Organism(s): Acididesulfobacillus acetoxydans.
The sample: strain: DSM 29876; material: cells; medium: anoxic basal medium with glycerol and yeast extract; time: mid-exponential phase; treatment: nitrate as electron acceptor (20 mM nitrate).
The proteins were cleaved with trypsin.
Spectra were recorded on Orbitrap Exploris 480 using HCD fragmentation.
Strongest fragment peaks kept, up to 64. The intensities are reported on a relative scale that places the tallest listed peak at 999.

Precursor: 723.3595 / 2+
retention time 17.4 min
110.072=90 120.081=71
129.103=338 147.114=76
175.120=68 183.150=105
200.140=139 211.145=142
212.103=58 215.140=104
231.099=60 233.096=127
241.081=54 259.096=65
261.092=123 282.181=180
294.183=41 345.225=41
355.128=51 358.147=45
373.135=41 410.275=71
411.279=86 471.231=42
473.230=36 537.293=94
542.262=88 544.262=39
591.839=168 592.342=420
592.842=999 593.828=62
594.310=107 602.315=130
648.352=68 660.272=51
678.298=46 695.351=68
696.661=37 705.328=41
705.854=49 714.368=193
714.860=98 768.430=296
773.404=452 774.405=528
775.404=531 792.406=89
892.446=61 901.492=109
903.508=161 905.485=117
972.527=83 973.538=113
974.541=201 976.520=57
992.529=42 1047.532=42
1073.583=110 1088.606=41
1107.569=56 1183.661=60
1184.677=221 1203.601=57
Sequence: EENPAHPIYTFK
Confidence: very high, 99%
Chemical formula: C67H96N16O20; Mass error: +4.0 ppm; Bond coverage: 7 of 11; Organism: Acididesulfobacillus acetoxydans; Precursor neutral mass: 1444.704 Da; Stretches of unproven order: P7-T10
Matched peaks:
110.072,imm. H
120.081,imm. F
129.103,y1-H2O+
147.114,y1+
231.099,a2+
241.081,b2-H2O+
259.096,b2+
294.183,y2+
355.128,b3-H2O+
373.135,b3+
537.293,y9++
594.310,y10++
660.272,b6-H2O+
768.430,y6+
905.485,y7+
976.520,y8+
1073.583,y9+
Likely also present: MEPLAKPAMEAVR [z=2] - y1+ 175.120, b2+ 261.092, y3+ 345.225, b4+ 471.231, b5+ 542.262, y8+ 901.492, y9+ 972.527